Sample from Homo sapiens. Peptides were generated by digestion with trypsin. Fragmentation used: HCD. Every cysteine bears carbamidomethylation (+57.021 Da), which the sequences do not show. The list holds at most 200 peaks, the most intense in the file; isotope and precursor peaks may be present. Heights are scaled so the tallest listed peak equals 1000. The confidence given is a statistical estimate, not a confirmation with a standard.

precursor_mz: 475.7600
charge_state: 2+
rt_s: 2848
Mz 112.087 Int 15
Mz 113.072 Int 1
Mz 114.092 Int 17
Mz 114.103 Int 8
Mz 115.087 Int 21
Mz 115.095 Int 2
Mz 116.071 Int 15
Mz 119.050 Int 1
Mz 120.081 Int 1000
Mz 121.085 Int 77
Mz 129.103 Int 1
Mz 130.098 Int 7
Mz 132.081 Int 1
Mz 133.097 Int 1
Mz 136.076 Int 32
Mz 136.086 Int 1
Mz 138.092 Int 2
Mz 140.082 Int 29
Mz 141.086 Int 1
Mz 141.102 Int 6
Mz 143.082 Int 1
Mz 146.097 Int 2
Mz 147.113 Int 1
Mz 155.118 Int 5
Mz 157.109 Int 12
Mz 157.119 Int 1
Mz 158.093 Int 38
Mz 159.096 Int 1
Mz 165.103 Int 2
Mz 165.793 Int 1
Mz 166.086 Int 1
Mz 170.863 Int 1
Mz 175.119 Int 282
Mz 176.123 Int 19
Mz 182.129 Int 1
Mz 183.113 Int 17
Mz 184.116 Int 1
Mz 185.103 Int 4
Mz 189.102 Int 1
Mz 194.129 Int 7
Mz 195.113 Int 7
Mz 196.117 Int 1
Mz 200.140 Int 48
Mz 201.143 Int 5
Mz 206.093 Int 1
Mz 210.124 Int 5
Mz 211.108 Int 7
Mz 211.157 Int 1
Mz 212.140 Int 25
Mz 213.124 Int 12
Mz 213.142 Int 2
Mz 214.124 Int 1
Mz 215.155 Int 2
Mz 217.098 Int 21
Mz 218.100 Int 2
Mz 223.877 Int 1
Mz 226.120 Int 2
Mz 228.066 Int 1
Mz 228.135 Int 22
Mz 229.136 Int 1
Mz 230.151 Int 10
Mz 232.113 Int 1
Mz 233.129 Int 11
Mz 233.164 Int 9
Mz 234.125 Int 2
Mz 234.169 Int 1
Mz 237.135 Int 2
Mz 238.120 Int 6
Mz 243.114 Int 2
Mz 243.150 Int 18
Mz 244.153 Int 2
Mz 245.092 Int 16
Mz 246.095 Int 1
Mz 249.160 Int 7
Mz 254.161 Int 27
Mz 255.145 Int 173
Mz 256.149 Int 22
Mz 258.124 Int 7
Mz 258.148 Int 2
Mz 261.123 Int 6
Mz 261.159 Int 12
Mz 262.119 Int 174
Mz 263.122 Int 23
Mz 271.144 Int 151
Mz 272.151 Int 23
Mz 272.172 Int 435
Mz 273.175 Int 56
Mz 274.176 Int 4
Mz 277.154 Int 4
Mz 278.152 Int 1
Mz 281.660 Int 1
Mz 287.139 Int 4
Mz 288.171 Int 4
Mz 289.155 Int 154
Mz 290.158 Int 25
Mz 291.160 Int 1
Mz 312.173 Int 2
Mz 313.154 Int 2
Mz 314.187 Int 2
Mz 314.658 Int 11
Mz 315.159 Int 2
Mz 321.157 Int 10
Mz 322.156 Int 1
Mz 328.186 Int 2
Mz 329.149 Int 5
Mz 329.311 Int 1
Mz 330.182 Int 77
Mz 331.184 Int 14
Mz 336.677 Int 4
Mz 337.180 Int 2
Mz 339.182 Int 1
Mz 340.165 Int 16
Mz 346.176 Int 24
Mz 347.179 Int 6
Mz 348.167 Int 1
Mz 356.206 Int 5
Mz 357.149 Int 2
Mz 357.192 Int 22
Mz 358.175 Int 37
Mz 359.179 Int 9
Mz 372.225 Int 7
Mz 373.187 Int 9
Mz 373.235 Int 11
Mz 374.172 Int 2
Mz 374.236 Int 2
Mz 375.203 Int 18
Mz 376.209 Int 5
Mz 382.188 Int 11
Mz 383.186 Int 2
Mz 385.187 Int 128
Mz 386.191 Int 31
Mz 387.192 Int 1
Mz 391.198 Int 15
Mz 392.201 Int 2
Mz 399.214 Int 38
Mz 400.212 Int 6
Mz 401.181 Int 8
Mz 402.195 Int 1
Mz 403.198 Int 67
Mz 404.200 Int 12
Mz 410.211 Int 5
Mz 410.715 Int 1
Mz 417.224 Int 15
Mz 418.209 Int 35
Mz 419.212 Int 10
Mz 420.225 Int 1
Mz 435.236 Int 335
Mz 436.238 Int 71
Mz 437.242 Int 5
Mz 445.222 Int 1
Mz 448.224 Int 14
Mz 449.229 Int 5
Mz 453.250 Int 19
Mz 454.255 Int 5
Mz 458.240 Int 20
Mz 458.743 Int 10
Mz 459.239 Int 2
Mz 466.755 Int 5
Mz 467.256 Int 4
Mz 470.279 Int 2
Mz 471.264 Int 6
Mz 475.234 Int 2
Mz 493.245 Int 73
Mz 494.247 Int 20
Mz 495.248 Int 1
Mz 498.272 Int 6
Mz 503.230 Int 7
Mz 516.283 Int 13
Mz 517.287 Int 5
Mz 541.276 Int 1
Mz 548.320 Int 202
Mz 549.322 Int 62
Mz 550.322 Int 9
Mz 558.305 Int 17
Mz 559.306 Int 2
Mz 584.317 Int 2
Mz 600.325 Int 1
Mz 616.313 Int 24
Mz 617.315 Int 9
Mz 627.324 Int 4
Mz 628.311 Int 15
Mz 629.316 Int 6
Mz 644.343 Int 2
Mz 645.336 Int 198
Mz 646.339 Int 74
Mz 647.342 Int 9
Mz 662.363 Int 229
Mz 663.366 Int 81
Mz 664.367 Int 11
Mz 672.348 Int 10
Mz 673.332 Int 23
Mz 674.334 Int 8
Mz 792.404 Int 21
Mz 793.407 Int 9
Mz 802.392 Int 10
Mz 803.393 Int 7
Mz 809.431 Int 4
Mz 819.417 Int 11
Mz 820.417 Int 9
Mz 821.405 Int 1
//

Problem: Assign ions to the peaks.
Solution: 175.119 y1, 272.172 y2, 435.236 y3, 548.320 y4, 662.363 y5, 809.431 y6, 289.155 b2, 403.198 b3, 516.283 b4, 157.109 y1-18, 158.093 y1-17, 254.161 y2-18, 255.145 y2-17, 417.224 y3-18, 418.209 y3-17, 645.336 y5-17, 792.404 y6-17, 271.144 b2-18, 385.187 b3-18, 498.272 b4-18, 114.092 a1, 261.159 a2, 375.203 a3, 466.755 precursor-18^2, 200.140 int NL-28, 228.135 int NL, 233.129 int YP-28, 234.125 int FN-28, 249.160 int LY-28, 261.123 int YP, 262.119 int FN, 277.154 int LY, 391.198 int NLY, 112.087 Imm-R-17, 120.081 Imm-F, 136.076 Imm-Y, 115.095 a1 M+1, 121.085 Imm-F M+1, 159.096 y1-17 M+1, 176.123 y1 M+1, 201.143 int NL-28 M+1, 229.136 int NL M+1, 256.149 y2-17 M+1, 263.122 int FN M+1, 273.175 y2 M+1, 274.176 y2 M+2, 290.158 b2 M+1, 291.160 b2 M+2, 376.209 a3 M+1, 386.191 b3-18 M+1, 387.192 b3-18 M+2, 392.201 int NLY M+1, 404.200 b3 M+1, 419.212 y3-17 M+1, 436.238 y3 M+1, 437.242 y3 M+2, 467.256 precursor-18^2 M+1, 517.287 b4 M+1, 549.322 y4 M+1, 550.322 y4 M+2, 646.339 y5-17 M+1, 647.342 y5-17 M+2, 663.366 y5 M+1, 664.367 y5 M+2, 793.407 y6-17 M+1

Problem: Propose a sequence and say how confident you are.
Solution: (+42.01)-VFNLYPR
Confidence in the match: 99%

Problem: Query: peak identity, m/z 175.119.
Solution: Ion: y1. m/z: 175.119. Corresponds to the last residue (R), charge 1+.

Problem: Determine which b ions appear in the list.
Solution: b2, b3 and b4.